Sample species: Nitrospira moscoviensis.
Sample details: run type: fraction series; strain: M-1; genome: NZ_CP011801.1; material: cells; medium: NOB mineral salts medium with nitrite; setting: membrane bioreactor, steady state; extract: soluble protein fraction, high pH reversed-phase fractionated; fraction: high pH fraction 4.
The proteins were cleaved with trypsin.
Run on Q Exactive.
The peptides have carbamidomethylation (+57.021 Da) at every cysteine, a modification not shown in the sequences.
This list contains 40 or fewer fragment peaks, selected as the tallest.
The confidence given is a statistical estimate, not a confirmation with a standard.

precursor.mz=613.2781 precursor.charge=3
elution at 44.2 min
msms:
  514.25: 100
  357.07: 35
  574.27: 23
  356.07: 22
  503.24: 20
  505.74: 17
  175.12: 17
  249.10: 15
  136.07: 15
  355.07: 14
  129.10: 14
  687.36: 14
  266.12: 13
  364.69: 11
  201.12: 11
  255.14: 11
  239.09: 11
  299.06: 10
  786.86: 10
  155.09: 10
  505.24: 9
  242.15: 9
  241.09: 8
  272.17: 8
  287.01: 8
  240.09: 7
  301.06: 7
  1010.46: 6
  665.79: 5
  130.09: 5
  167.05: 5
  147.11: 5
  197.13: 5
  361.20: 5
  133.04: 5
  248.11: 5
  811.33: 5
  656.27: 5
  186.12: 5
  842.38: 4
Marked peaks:
ion	m/z
imm Y	136.07
y(1)	175.12
internal QL	242.15
b(2)-H2O	248.11
b(2)-NH3	249.10
b(2)	266.12
b(3)-H2O	361.20
y(5)^2+	364.69
y(8)-H2O^2+	505.24
y(8)-NH3^2+	505.74
y(8)^2+	514.25
y(11)^2+	665.79
y(13)^2+	786.86
y(8)-NH3	1010.46
First choice: HQLEGMDPSDRYFSR (0.90)
Modifications: none | Theoretical neutral mass: 1836.8213 Da | Mass error: -4.8 ppm | Intensity explained: 46% | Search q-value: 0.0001 | From protein: Uncharacterized protein (NITMOv2_0635, A0A0K2G7X3) | Location: 17-31 | Measured neutral mass: 1836.812 Da